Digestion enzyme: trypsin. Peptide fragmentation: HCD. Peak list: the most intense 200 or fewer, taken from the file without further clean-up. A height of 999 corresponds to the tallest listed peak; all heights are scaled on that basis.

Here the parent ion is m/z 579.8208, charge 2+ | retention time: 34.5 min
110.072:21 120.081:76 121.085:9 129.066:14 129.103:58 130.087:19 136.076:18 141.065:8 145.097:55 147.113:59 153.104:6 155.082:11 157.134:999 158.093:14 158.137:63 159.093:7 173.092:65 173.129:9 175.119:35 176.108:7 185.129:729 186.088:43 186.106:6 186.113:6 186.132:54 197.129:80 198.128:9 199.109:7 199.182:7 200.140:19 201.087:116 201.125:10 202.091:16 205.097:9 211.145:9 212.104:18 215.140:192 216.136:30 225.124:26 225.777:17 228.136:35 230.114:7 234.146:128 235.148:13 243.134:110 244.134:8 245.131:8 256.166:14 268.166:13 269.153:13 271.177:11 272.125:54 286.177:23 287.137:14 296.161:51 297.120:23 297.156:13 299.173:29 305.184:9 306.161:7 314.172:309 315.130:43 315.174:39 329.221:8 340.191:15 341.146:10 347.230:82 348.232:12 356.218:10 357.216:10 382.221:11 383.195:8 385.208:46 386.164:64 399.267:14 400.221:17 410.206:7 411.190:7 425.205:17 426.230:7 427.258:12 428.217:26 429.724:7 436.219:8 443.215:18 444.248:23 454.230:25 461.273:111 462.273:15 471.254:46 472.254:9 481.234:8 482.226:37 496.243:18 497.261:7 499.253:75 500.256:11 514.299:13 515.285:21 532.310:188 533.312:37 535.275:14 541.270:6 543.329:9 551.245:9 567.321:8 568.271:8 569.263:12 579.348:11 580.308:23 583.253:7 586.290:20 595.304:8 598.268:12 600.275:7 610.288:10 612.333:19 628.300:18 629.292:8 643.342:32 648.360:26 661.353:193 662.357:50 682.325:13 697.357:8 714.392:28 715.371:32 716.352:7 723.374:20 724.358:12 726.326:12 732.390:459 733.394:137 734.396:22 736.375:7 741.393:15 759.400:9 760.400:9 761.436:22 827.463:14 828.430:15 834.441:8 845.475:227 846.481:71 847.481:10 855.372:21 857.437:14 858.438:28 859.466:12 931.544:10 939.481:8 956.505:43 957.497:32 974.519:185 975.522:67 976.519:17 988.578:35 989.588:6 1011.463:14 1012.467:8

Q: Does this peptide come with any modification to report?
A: No reportable modification.

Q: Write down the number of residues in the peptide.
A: Length: 11 residues.

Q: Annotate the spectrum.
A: y1-H2O = 129.103; y1-NH3 = 130.087; y1 = 147.113; a2 = 157.134; internal AN-CO = 158.093; a2 M+1 = 158.137; internal AE-CO = 173.092; internal LS-CO = 173.129; b2 = 185.129; internal AN = 186.088; internal NL-CO = 200.140; internal AE = 201.087; internal LS = 201.125; internal AE M+1 = 202.091; internal LE-CO = 215.140; y2-H2O = 216.136; internal LE-H2O = 225.124; internal NL = 228.136; y2 = 234.146; y2 M+1 = 235.148; internal LE = 243.134; internal AEA = 272.125; a3 = 286.177; b3-H2O = 296.161; internal EAN-H2O = 297.120; internal ANL = 299.173; b3 = 314.172; internal EAN = 315.130; b3 M+1 = 315.174; y3-H2O = 329.221; y3 = 347.230; y3 M+1 = 348.232; internal LEI = 356.218; internal IAEA = 385.208; b4 = 427.258; internal EANL = 428.217; internal EIAE = 443.215; y4-NH3 = 444.248; y4 = 461.273; y4 M+1 = 462.273; y5-H2O = 514.299; y5-NH3 = 515.285; y5 = 532.310; y5 M+1 = 533.312; y6-H2O = 643.342; y6 = 661.353; y6 M+1 = 662.357; y7-NH3 = 715.371; y7 = 732.390; y7 M+1 = 733.394; y7 M+2 = 734.396; y8-H2O = 827.463; y8 = 845.475; y8 M+1 = 846.481; y8 M+2 = 847.481; y9-H2O = 956.505; y9 = 974.519; y9 M+1 = 975.522; y9 M+2 = 976.519

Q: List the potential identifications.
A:
1. ALEIAEANLSK | near certain, 98%